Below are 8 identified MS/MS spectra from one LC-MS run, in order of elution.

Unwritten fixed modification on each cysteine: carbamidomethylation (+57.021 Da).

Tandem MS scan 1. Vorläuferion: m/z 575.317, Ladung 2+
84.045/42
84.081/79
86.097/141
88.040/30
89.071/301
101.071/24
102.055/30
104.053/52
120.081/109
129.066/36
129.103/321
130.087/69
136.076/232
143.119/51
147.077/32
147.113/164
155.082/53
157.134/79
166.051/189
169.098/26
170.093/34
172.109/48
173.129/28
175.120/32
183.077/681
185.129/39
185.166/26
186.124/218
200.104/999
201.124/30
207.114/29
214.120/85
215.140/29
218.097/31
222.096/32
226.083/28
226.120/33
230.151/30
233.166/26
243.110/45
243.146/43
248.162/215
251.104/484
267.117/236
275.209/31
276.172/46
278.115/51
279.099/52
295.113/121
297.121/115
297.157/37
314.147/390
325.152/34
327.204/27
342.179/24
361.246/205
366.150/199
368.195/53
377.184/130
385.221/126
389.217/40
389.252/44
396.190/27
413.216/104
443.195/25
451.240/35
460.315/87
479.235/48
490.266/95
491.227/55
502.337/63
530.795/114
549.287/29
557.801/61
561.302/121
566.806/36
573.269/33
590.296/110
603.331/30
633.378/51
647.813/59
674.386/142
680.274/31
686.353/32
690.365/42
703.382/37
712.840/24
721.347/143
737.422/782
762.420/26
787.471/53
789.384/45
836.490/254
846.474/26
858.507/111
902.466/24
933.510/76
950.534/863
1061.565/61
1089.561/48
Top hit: AQNVYNVLTK
ID confidence: very high, 99%
Fragment matches: Imm-Q-NH3 = 84.05, Imm-K-NH3 = 84.08, Imm-L/I = 86.10, Imm-Q = 101.07, y(1)-H2O = 129.10, y(1)-NH3 = 130.09, Imm-Y = 136.08, y(1) = 147.11, a(2) = 172.11, b(2)-NH3 = 183.08, internal NV-CO = 186.12, b(2) = 200.10, internal NV = 214.12, internal LT = 215.14, y(2)-H2O = 230.15, internal QN = 243.11, y(2) = 248.16, internal YN = 278.12, b(3)-NH3 = 297.12, b(3) = 314.15, internal NVL = 327.20, internal QNV = 342.18, y(3) = 361.25, internal NVY = 377.18, a(4) = 385.22, b(4)-NH3 = 396.19, b(4) = 413.22, y(4) = 460.32, internal YNVL = 490.27, internal NVYN = 491.23, y(9)-H2O++ = 530.80, p-NH3++ = 566.81, y(6) = 737.42, b(7) = 789.38, y(7) = 836.49, y(8)-NH3 = 933.51, y(8) = 950.53, y(9)-NH3 = 1061.57

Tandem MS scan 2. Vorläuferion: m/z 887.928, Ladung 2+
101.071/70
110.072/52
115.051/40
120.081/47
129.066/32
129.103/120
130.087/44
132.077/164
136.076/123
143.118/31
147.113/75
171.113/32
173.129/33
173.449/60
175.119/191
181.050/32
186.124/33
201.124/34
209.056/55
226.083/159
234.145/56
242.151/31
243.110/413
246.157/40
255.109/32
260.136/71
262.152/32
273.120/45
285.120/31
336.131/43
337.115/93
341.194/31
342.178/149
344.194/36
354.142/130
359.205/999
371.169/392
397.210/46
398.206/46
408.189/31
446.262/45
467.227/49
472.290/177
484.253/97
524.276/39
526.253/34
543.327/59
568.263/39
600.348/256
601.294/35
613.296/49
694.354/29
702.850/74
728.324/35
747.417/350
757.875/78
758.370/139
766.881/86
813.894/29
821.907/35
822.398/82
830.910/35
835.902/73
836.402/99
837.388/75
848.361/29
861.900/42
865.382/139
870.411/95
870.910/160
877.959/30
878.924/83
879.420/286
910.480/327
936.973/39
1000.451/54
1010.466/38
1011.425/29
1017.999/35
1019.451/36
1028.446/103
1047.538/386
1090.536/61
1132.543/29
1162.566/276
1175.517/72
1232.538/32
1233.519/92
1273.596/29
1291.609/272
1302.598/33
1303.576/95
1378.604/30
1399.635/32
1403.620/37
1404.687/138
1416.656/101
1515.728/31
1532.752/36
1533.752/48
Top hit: NQQLEDHYFGAIPSR
ID confidence: very high, 99%
Fragment matches: Imm-Q = 101.07, Imm-H = 110.07, Imm-F = 120.08, internal GA = 129.07, Imm-Y = 136.08, y(1) = 175.12, b(2)-NH3 = 226.08, internal QL = 242.15, b(2) = 243.11, y(2) = 262.15, y(3)-H2O = 341.19, y(3)-NH3 = 342.18, b(3)-NH3 = 354.14, y(3) = 359.21, b(3) = 371.17, b(4)-NH3 = 467.23, y(4) = 472.29, b(4) = 484.25, y(9)++ = 524.28, y(5) = 543.33, y(6) = 600.35, b(5) = 613.30, y(12)++ = 702.85, b(6) = 728.32, y(7) = 747.42, y(13)-H2O++ = 757.88, y(13)-NH3++ = 758.37, y(13)++ = 766.88, y(14)-H2O++ = 821.91, y(14)-NH3++ = 822.40, y(14)++ = 830.91, a(7) = 837.39, b(7)-NH3 = 848.36, b(7) = 865.38, p-H2O++ = 878.92, p-NH3++ = 879.42, y(8) = 910.48, a(8) = 1000.45, b(8)-NH3 = 1011.43, b(8) = 1028.45, y(9) = 1047.54, y(10) = 1162.57, b(9) = 1175.52, b(10) = 1232.54, y(11)-H2O = 1273.60, y(11) = 1291.61, b(11) = 1303.58, b(12)-NH3 = 1399.64, y(12) = 1404.69, b(12) = 1416.66, y(13)-NH3 = 1515.73, y(13) = 1532.75, y(13) iso1 = 1533.75

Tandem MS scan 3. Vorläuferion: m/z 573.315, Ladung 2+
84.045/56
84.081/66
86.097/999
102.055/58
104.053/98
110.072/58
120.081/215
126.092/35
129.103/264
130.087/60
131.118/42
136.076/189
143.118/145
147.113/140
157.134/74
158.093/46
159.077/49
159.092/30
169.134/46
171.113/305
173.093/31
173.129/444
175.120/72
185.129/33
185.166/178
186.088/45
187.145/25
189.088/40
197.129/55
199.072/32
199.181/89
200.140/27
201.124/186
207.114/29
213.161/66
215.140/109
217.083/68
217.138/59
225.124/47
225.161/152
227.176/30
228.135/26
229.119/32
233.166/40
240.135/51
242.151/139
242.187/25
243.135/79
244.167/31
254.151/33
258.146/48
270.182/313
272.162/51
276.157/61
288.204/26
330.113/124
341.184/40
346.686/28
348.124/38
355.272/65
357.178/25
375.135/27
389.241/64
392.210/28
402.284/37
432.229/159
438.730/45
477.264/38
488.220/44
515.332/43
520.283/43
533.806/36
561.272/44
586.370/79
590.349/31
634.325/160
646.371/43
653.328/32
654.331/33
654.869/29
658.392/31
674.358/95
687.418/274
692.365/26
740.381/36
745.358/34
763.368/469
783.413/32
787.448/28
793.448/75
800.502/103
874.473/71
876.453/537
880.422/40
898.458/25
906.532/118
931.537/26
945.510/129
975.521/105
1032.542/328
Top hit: IGVIENMLEK
ID confidence: very high, 99%
Fragment matches: Imm-E-H2O = 84.05, Imm-K-NH3 = 84.08, Imm-L/I = 86.10, Imm-E = 102.06, Imm-M = 104.05, y(1)-H2O = 129.10, y(1)-NH3 = 130.09, a(2) = 143.12, y(1) = 147.11, b(2) = 171.11, internal VI-CO = 185.17, internal VI = 213.16, internal IE-CO = 215.14, internal IE-H2O = 225.12, a(3) = 242.19, internal IE = 243.14, y(2)-H2O = 258.15, b(3) = 270.18, y(2) = 276.16, internal IEN = 357.18, internal ENM = 375.14, y(3) = 389.24, y(7)++ = 438.73, internal IENM = 488.22, y(4) = 520.28, y(5) = 634.33, y(6)-H2O = 745.36, y(6) = 763.37, y(7) = 876.45, y(8) = 975.52, y(9) = 1032.54

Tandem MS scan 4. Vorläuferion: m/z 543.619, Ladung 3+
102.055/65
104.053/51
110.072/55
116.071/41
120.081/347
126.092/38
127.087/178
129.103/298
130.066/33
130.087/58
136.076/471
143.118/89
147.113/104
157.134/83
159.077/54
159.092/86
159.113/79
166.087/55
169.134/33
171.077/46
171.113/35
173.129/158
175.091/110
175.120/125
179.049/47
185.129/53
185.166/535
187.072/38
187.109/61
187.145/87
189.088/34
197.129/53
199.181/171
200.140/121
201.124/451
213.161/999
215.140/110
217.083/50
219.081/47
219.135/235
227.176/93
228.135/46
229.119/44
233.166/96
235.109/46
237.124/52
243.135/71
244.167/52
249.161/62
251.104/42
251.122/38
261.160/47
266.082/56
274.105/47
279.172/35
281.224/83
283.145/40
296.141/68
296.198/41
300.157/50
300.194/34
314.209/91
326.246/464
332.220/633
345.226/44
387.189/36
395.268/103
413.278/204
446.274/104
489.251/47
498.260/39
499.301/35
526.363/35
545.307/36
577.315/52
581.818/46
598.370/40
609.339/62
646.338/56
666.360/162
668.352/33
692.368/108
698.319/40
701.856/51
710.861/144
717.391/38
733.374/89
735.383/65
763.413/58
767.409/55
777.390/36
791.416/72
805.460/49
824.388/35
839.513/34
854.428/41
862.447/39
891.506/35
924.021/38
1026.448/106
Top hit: KWYVVDATGYTLGR
ID confidence: high, 90%
Fragment matches: Imm-Y = 136.08, Imm-W = 159.09, y(1) = 175.12, y(3) = 345.23, y(4) = 446.27, b(4) = 577.32, y(5) = 609.34, y(6) = 666.36, a(6) = 763.41, y(7) = 767.41, b(6) = 791.42, b(7) = 862.45

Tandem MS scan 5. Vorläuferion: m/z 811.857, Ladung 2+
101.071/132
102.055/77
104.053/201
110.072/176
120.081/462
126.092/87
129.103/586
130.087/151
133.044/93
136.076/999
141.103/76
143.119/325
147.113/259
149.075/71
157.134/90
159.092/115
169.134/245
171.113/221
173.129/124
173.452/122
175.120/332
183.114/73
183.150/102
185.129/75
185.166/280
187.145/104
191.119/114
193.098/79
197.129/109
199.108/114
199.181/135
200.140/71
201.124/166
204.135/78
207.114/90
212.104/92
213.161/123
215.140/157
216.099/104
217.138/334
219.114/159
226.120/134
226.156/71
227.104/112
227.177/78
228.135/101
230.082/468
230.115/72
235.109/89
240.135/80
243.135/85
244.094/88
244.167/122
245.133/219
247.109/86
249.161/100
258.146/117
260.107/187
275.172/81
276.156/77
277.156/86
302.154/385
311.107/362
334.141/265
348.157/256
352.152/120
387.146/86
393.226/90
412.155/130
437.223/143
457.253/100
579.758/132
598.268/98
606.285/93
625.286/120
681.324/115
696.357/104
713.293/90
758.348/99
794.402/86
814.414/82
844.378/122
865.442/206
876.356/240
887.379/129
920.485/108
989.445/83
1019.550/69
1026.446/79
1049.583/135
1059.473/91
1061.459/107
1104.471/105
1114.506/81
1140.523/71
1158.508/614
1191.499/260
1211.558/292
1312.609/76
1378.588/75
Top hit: YM(ox)TPGGIFDAYDEK
ID confidence: very high, 99%
Fragment matches: Imm-E = 102.06, Imm-M = 104.05, Imm-F = 120.08, y(1)-H2O = 129.10, y(1)-NH3 = 130.09, Imm-Y = 136.08, y(1) = 147.11, internal PGG = 212.10, internal GGI = 228.14, b(2)-CH4SO = 247.11, y(2)-H2O = 258.15, y(2) = 276.16, b(2) = 311.11, internal FDA = 334.14, b(3)-CH4SO = 348.16, b(3) = 412.16, y(11)++ = 606.29, y(5) = 625.29, y(7) = 887.38, y(10) = 1114.51, y(11) = 1211.56, y(12) = 1312.61
Apparently also in the isolation window: AVMQSDIYDEYMR, charge 2, m/z 810.86; its peaks: b(2) = 171.11, y(1) = 175.12, b(3) = 302.15, y(4) = 598.27, y(5) = 713.29, y(6) = 876.36, y(7) = 989.45, y(8) = 1104.47, y(9) = 1191.50

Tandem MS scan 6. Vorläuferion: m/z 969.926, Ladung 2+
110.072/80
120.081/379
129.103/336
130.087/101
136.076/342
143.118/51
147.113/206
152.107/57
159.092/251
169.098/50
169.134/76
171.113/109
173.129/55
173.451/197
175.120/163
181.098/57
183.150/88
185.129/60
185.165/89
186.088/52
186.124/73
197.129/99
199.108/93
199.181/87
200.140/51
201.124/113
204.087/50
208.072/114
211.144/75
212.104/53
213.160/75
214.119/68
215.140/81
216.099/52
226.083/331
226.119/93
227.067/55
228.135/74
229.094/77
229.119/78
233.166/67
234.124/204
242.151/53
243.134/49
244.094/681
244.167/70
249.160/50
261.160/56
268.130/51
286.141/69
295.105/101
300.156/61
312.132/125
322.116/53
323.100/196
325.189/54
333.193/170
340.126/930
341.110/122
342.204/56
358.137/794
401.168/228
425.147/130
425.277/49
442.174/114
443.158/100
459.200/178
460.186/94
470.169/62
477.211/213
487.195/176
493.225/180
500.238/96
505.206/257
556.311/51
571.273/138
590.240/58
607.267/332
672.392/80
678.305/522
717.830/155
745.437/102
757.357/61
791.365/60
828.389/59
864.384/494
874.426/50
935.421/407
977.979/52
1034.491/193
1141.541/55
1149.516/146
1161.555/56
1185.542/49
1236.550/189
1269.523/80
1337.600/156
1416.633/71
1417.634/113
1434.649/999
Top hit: ENNFPTSDVAWANCWK
ID confidence: very high, 99%
Fragment matches: Imm-F = 120.08, y(1)-H2O = 129.10, y(1)-NH3 = 130.09, internal VA-CO = 143.12, y(1) = 147.11, Imm-W = 159.09, internal VA = 171.11, internal PT-H2O = 181.10, internal AN = 186.09, internal PT = 199.11, a(2) = 216.10, b(2)-H2O = 226.08, b(2)-NH3 = 227.07, internal NN = 229.09, b(2) = 244.09, internal PTS-H2O = 268.13, internal PTS = 286.14, y(2) = 333.19, b(3)-H2O = 340.13, b(3)-NH3 = 341.11, b(3) = 358.14, internal PTSD = 401.17, a(4) = 477.21, b(4)-H2O = 487.20, y(3) = 493.23, internal PTSDV = 500.24, b(4) = 505.21, internal PTSDVA = 571.27, y(4)-NH3 = 590.24, y(4) = 607.27, y(5) = 678.31, y(12)++ = 717.83, y(13)++ = 791.37, y(6) = 864.38, y(7) = 935.42, y(8) = 1034.49, y(9) = 1149.52, y(10) = 1236.55, y(11) = 1337.60, y(12)-H2O = 1416.63, y(12)-NH3 = 1417.63, y(12) = 1434.65

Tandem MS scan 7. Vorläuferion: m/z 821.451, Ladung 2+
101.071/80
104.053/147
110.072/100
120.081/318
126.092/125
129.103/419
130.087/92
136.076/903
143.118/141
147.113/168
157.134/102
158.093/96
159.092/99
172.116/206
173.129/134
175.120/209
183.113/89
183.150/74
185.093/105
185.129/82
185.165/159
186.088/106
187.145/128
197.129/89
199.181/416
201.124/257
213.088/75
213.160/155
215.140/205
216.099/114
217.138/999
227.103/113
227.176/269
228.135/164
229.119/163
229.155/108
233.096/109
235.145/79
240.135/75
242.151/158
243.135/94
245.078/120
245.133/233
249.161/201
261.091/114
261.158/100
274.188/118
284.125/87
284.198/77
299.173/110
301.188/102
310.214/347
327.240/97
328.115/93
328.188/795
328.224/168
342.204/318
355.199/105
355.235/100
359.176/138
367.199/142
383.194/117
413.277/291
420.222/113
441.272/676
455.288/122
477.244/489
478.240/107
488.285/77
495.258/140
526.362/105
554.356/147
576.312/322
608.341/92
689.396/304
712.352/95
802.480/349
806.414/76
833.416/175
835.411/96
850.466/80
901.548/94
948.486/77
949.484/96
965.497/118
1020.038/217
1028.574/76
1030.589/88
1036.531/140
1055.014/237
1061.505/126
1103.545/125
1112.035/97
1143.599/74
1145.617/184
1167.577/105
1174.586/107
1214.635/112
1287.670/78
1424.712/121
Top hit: AIGIIINNPEFADVR
ID confidence: high, 90%
Fragment matches: Imm-F = 120.08, a(2) = 157.13, y(1)-NH3 = 158.09, y(1) = 175.12, b(2) = 185.13, b(3) = 242.15, y(2) = 274.19, a(4) = 327.24, b(4) = 355.24, y(7) = 833.42, y(9) = 1061.51, y(10) = 1174.59, y(11) = 1287.67
Apparently also in the isolation window: NALKDAGYSASQIDEVILVGGSTR, charge 3, m/z 822.09; its peaks: b(2) = 186.09, b(3) = 299.17, y(4) = 420.22, y(5) = 477.24, y(6) = 576.31, y(7) = 689.40, y(8) = 802.48, y(9) = 901.55, y(10) = 1030.59, y(11) = 1145.62

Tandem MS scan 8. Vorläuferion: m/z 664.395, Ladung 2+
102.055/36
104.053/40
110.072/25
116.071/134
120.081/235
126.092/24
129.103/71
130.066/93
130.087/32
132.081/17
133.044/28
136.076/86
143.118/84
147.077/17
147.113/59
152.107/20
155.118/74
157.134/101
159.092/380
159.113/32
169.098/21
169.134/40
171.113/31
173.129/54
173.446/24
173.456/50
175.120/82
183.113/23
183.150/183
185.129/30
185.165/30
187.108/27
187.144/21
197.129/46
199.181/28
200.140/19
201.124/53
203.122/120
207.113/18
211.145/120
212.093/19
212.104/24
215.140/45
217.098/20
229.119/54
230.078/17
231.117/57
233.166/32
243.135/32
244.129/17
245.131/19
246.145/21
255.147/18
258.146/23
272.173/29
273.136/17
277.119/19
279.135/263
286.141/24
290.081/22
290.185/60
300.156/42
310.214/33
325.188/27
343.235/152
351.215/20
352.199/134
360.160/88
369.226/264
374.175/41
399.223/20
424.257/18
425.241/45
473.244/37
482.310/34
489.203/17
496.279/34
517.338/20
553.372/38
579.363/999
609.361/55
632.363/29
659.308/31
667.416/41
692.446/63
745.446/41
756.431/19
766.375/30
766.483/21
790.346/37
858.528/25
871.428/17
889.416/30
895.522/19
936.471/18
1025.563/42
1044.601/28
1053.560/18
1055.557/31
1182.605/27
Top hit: GIIDAILDGSILK
ID confidence: high, 90%
Fragment matches: y(1)-H2O = 129.10, y(1)-NH3 = 130.09, a(2) = 143.12, y(1) = 147.11, b(2) = 171.11, b(4) = 399.22, y(5) = 517.34, y(6) = 632.36, y(7) = 745.45, y(8) = 858.53, y(10) = 1044.60

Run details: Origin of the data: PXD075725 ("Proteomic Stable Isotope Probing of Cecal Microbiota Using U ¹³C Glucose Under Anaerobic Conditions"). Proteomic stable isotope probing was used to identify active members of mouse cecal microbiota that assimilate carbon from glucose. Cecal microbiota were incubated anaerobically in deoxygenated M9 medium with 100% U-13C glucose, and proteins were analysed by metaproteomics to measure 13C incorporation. Proteolysis was carried out with trypsin. Instrument = Orbitrap Fusion Lumos; fragmentation = HCD.